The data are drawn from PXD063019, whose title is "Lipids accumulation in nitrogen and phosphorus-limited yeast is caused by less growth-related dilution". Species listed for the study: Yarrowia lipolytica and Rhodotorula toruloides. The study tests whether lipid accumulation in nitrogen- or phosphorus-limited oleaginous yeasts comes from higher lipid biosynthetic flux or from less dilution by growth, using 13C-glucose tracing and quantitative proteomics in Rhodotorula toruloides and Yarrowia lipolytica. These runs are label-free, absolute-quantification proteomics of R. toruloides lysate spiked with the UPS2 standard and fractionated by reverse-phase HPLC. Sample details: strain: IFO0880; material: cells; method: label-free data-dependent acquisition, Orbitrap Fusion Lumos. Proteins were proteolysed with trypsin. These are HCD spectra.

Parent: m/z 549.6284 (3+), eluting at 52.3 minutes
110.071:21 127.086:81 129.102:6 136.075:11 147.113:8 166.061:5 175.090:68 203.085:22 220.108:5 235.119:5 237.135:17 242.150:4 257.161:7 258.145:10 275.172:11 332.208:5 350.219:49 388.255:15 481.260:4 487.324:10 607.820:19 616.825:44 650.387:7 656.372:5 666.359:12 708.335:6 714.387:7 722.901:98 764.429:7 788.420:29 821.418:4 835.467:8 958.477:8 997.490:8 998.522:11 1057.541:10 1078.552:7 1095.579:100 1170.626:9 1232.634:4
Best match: AMLVHPYANYVIQK (confidence 99%)
Modified residues: none
Formula: C77H119N19O19S
Monoisotopic mass: 1645.8650 Da
Precursor error: -1.0 ppm
Matched intensity: 80%
Backbone bonds with an ion: 13 of 13
Order taken from the database: none
Matched peaks:
immonium H 110.071
y1-H2O 129.102
immonium Y 136.075
y1 147.113
a2 175.090
b2 203.085
internal HP 235.119
internal VH 237.135
internal IQ 242.150
y2-H2O 257.161
y2-NH3 258.145
y2 275.172
internal LVH 350.219
y3 388.255
internal MLVH 481.260
y4 487.324
y10++ 616.825
y5 650.387
y11++ 666.359
internal PYANYV 708.335
y12-NH3++ 714.387
y12++ 722.901
y6 764.429
y13++ 788.420
y7 835.467
b9 997.490
y8 998.522
y9-NH3 1078.552
y9 1095.579
y10 1232.634